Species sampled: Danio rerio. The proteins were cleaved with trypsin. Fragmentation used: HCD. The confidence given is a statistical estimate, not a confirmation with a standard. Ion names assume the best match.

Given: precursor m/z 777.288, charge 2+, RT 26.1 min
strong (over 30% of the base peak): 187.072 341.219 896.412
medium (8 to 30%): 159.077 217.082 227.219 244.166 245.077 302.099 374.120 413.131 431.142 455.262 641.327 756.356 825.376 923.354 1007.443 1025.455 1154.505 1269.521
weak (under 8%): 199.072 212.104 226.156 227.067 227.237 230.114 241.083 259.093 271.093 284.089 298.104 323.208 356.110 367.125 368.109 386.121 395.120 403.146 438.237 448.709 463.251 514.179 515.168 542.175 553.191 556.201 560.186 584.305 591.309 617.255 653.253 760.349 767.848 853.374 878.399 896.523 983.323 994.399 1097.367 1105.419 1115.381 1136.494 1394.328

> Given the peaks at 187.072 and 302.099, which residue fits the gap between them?
They sit 115.027 apart, and that matches aspartate (D) (residue mass 115.027).

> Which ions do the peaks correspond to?
  341.219 y3
  896.412 y9-98
  187.072 b2
  245.077 int. ED
  302.099 b3
  1025.455 y10-98
  244.166 y2
  159.077 a2
  825.376 y8-98
  641.327 y6
  217.082 int. ED-28
  374.120 int. EDE
  455.262 y4
  431.142 b4
  1269.521 y12-98
  923.354 y8
  413.131 b4-18
  756.356 y7
  1154.505 y11-98
  323.208 y3-18
  438.237 y4-17
  227.067 int. ED-18
  1115.381 b11-98
  448.709 y9-98^2
  284.089 b3-18
  356.110 int. EDE-18
  1105.419 y10-18
  259.093 int. EE
  403.146 a4
  542.175 b5-18
  241.083 int. EE-18
  994.399 y9
  226.156 y2-18
  584.305 y5
  212.104 int. NP
  560.186 b5

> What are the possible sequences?
GEDEEAS[Phospho]DGENPPK
Estimated confidence: high